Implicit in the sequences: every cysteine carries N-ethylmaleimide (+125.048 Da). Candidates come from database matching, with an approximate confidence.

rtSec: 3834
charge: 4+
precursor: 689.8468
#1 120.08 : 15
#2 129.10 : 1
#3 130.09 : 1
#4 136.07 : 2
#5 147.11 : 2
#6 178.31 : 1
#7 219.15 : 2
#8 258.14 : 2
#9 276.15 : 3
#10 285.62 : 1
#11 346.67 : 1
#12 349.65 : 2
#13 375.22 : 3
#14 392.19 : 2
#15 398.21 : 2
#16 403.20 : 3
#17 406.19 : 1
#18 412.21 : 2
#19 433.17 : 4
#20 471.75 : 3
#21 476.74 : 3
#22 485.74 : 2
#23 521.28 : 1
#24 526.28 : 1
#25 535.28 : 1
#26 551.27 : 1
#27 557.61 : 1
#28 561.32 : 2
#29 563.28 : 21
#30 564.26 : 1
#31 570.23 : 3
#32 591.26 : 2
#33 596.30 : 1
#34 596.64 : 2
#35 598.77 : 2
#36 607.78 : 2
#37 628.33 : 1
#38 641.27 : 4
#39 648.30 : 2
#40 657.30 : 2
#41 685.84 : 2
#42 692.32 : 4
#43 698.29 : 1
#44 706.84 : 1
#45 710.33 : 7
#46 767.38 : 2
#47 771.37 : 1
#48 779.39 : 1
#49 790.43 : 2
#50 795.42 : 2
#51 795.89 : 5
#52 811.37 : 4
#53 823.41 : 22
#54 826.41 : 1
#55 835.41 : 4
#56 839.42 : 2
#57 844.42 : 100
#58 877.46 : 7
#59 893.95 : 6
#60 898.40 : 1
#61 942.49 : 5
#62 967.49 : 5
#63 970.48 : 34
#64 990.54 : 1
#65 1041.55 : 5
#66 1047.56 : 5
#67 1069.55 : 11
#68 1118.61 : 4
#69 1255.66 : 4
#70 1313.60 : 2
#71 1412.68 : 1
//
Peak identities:
147.11	y1+
276.15	y2+
375.22	y3+
561.32	y5+
790.43	y7+
877.46	y8+
990.54	y9+
1047.56	y10+
1118.61	y11+
1255.66	y12+
628.33	y12++
685.84	y13++
767.38	y14++
795.89	y15++
844.42	y16++
563.28	y16+++
893.95	y17++
596.30	y17+++
967.49	y18++
710.33	b6+
823.41	b7+
412.21	b7++
970.48	b8+
485.74	b8++
1069.55	b9+
535.28	b9++
129.10	y1-H2O+
130.09	y1-NH3+
258.14	y2-H2O+
835.41	y16-H2O++
692.32	b6-H2O+
403.20	b7-H2O++
476.74	b8-H2O++
811.37	b14-NH3++
795.42	a7+
942.49	a8+
1041.55	a9+
433.17	int. PGYD
570.23	int. PGYDH
641.27	int. PGYDHA
120.08	immonium F
136.07	immonium Y
596.64	y17+++ isotope
Candidate peptides:
* MRGYTTLFVPGYDHAGISTQSVVEK 99%
Chemical formula: C123H190N32O38S | Theoretical neutral mass: 2755.3640 Da | Precursor error: -2.1 ppm | Explained intensity: 88% | Bonds covered: 17 of 24 | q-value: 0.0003 | Order not fixed by the main ion series: M1-T6, T19-Q20, S21-V22

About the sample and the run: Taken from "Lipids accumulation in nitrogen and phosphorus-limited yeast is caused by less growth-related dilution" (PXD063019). The study's record names Yarrowia lipolytica and Rhodotorula toruloides. Peptides were produced with trypsin as the protease. Fragmentation: HCD.